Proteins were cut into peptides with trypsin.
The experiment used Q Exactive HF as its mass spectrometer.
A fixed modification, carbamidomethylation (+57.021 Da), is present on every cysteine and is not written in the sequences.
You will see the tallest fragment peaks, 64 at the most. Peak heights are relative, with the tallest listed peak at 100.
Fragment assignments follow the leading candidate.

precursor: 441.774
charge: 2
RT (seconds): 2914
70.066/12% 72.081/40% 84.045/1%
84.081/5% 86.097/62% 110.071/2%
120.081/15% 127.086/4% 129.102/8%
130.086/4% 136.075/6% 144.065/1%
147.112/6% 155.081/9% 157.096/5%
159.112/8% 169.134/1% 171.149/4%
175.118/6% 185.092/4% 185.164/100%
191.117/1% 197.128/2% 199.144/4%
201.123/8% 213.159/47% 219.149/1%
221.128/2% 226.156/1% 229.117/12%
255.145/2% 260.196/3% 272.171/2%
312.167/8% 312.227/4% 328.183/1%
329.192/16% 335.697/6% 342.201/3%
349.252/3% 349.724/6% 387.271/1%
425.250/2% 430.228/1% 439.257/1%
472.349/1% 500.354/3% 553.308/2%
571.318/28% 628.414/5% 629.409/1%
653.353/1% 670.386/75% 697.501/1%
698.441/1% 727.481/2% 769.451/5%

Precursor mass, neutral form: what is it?
The value is 881.533 Da, the product of (m/z − 1.00728) and 2.

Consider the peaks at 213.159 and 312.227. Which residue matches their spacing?
The residue matching the gap of 99.068 is valine (V), residue mass 99.068.

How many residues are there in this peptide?
Peptide length = 8 residues.

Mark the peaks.
P immonium (70.066); V immonium (72.081); E-H2O immonium (84.045); L/I immonium (86.097); GP-CO internal (127.086); GP internal (155.081); VV-CO internal (171.149); y(1)+ (175.118); a(2)+ (185.164); VV internal (199.144); VE-CO internal (201.123); b(2)+ (213.159); VE internal (229.117); y(2)-NH3+ (255.145); y(2)+ (272.171); y(3)-NH3+ (312.167); b(3)+ (312.227); VVE internal (328.183); y(3)+ (329.192); y(6)++ (335.697); VEI internal (342.201); y(4)-NH3+ (425.250); y(5)-H2O+ (553.308); y(5)+ (571.318); y(6)+ (670.386); y(7)+ (769.451)

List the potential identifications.
LVVEIGPR [secure, 99%]